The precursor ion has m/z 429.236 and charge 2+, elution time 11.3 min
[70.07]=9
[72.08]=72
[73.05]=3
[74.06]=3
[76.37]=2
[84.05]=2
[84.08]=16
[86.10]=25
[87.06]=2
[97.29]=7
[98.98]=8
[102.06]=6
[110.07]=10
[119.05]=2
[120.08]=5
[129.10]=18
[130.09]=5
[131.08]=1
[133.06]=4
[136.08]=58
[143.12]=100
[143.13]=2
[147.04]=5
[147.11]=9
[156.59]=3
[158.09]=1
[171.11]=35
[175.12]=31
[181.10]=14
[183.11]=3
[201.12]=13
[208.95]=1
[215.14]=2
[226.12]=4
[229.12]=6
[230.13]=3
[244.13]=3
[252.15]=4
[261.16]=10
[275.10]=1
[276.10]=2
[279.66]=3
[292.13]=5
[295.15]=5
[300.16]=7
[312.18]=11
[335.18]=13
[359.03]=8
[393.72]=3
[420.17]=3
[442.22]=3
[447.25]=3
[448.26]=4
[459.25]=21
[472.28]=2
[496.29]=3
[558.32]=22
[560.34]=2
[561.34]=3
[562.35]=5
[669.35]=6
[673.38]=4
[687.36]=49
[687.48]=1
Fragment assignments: y(1) at 175.12, y(2) at 312.18, y(3) at 459.25, y(4) at 558.32, y(4)^2+ at 279.66, y(5) at 687.36, y(6)^2+ at 393.72, b(2) at 171.11, b(3) at 300.16, y(1)-NH3 at 158.09, y(2)-NH3 at 295.15, y(3)-NH3 at 442.22, y(5)-H2O at 669.35, y(5)-H2O^2+ at 335.18, a(2) at 143.12, internal VE-CO at 201.12, internal VE at 229.12, V immonium at 72.08, E-H2O immonium at 84.05, E immonium at 102.06, H immonium at 110.07, F immonium at 120.08
First choice: AVEVFHR
Certainty: 0.99
Mods: none; Bond coverage: 6 of 6; Species: Homo sapiens; Observed mass: 856.457 Da; Peptide ends: one end was not made by the enzyme

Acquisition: The sample was prepared from Homo sapiens. Sample details: material: cerebral thrombus; clinical group: acute ischemic stroke with large vessel occlusion; treatment: mechanical thrombectomy; extract: gel portion 130-40 kDa, in-gel tryptic digest. Cleaved with trypsin. Precursors were fragmented using HCD; instrument: Q Exactive.